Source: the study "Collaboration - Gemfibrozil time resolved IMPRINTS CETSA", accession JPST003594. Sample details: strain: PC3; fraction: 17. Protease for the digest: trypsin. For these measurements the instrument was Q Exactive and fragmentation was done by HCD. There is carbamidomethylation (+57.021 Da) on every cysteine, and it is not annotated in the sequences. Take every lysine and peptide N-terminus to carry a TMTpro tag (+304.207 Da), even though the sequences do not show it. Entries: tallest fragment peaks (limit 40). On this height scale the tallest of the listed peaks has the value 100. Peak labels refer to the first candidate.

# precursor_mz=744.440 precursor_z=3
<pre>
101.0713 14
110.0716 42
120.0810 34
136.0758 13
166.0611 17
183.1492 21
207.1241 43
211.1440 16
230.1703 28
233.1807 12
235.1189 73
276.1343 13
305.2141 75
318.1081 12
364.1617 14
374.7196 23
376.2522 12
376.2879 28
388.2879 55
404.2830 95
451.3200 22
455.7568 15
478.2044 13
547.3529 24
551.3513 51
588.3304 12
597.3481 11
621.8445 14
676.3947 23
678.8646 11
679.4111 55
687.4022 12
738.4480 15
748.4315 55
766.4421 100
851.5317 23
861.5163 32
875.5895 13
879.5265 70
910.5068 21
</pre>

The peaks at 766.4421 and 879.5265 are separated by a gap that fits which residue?
It works out to 113.0844, which fits leucine or isoleucine (L/I) (residue mass 113.0841).

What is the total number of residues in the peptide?
Residue count: 14.

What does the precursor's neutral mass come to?
2230.298 Da, found by subtracting 1.00728 from the m/z and multiplying the difference by 3.

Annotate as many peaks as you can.
101.0713: immonium Q; 110.0716: immonium H; 120.0810: immonium F; 183.1492: internal LP-CO; 207.1241: internal PH-CO; 211.1440: internal LP; 235.1189: internal PH; 276.1343: internal FQ; 305.2141: tag ion; 364.1617: internal PHE; 376.2879: a1; 404.2830: b1; 478.2044: internal PHEN; 547.3529: internal NK; 551.3513: b2; 621.8445: b8 2+; 676.3947: internal ENK; 678.8646: b9 2+; 679.4111: b3; 738.4480: a4; 748.4315: b4-H2O; 766.4421: b4; 851.5317: a5; 861.5163: b5-H2O; 875.5895: y5; 879.5265: b5; 910.5068: internal PHENK

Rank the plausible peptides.
VFQSLPHENKPLTL
Posterior probability: 0.99

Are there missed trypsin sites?
There are none.

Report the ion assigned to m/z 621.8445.
The peak at m/z 621.8445 is the ion b8 2+, which here means the first 8 residues (VFQSLPHE), charge 2+.

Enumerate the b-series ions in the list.
b1, b2, b3, b4, b5, b8 and b9.

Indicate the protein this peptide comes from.
Cystatin-B (CSTB, P04080), residues 69 to 82.